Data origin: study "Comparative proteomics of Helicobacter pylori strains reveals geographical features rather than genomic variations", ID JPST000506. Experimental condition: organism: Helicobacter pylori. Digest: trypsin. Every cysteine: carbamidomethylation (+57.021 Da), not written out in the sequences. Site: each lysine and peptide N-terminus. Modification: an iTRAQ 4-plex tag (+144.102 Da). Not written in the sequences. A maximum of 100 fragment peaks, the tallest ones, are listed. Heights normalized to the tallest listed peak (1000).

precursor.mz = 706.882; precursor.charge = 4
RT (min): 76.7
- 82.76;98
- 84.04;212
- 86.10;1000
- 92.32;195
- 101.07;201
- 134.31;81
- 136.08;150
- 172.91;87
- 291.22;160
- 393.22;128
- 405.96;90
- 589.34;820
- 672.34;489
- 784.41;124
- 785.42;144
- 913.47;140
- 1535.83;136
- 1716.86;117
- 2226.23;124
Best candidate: VANQDLQVQLDQALQQALDPNSK
ID confidence: 60%
Competing matches: another sequence or form (40%)
Labelled peaks: {"imm. Q-NH3": 84.04, "imm. L/I": 86.10, "imm. Q": 101.07, "y1": 291.22, "y4": 589.34, "b5": 672.34, "b6": 785.42, "b7": 913.47}